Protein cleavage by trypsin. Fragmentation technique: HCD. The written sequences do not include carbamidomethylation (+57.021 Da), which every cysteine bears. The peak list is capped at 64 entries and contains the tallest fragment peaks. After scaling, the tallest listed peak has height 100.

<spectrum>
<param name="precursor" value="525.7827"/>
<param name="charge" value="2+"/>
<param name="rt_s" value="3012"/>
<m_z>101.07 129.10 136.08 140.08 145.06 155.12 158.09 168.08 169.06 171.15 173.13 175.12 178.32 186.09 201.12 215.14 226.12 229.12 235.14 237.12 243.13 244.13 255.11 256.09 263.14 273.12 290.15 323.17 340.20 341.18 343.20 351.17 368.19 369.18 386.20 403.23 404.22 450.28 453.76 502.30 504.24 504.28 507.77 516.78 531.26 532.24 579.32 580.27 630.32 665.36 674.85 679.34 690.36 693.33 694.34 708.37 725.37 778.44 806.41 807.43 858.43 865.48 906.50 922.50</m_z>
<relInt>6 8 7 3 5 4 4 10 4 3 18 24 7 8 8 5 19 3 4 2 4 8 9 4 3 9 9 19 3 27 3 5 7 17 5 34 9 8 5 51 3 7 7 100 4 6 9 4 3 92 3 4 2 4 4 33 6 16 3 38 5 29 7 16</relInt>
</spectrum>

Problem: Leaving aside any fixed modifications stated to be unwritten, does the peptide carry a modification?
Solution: No, none to report.

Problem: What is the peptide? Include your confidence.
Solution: QGSIYVLDR - high, 95%

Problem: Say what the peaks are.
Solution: 175.12 [y1 +R], 290.15 [y2 +D], 403.23 [y3 +L], 502.30 [y4 +V], 665.36 [y5 +Y], 778.44 [y6 +I], 865.48 [y7 +S], 922.50 [y8 +G], 186.09 [b2 +QG], 273.12 [b3 +S], 386.20 [b4 +I], 168.08 [b2-H2O], 169.06 [b2-NH3], 255.11 [b3-H2O], 256.09 [b3-NH3], 368.19 [b4-H2O], 369.18 [b4-NH3], 531.26 [b5-H2O], 532.24 [b5-NH3], 630.32 [b6-H2O], 858.43 [b8-H2O], 101.07 [a1], 158.09 [a2], 516.78 [prec-H2O++], 145.06 [internal-GS], 173.13 [internal-SI-CO], 201.12 [internal-SI], 229.12 [internal-LD], 235.14 [internal-YV-CO], 263.14 [internal-YV], 136.08 [immonium Y]